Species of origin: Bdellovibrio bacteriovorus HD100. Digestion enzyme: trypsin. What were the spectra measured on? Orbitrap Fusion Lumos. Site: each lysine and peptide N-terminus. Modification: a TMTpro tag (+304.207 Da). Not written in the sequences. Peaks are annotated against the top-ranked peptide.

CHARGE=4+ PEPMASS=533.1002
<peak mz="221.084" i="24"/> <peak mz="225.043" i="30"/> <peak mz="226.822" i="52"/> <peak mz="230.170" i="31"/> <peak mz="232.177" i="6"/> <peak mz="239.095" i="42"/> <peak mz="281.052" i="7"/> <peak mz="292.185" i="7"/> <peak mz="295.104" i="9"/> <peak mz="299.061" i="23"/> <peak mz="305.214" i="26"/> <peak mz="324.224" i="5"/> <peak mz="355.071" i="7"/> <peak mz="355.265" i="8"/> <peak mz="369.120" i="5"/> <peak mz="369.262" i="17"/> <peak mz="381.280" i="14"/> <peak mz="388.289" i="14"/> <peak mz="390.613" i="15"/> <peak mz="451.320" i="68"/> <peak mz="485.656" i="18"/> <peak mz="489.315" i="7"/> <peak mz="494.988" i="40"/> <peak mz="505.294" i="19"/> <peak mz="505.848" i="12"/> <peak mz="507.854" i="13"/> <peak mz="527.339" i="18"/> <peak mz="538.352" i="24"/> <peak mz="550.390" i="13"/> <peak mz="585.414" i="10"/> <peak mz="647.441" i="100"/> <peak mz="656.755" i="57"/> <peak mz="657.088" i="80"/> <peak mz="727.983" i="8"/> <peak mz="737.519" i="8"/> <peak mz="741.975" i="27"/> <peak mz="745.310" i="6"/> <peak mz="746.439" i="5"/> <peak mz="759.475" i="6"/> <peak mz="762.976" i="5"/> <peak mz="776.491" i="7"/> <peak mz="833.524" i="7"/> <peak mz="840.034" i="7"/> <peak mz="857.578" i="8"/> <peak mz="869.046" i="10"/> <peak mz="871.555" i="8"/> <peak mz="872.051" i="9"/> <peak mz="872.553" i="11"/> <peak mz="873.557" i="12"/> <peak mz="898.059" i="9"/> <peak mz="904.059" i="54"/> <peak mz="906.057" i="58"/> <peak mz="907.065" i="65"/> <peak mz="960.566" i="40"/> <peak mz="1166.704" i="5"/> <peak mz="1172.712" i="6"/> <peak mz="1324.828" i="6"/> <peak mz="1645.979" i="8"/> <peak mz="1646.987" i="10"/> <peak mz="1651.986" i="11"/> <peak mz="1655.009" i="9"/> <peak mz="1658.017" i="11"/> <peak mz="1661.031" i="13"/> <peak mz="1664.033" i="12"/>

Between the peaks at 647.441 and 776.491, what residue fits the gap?
The match is glutamate (E): gap 129.050, residue mass 129.043.

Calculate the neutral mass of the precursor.
M = (m/z − 1.00728) × 4 = 2128.372 Da.

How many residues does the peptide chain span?
Length: 8 residues.

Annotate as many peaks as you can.
* 451.32 = y1 +K
* 550.39 = y2 +V
* 647.44 = y3 +P
* 324.22 = y3²⁺
* 776.49 = y4 +E
* 960.57 = y6 +PS
* 737.52 = b1 +K
* 369.26 = b1²⁺
* 585.41 = b2²⁺ +K
* 390.61 = b2³⁺
* 741.98 = b5²⁺ +PSE
* 494.99 = b5³⁺
* 527.34 = b6³⁺ +P
* 840.03 = b7²⁺ +V
* 746.44 = internal KPSE
* 305.21 = whole tag

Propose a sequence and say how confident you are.
KKPSEPVK (0.99)

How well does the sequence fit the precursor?
Theoretical m/z = 533.1004, thus error = -0.4 ppm.

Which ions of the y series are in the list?
y1, y2, y3, y4 and y6.

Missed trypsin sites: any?
Missed cleavage count: 1; located after K1.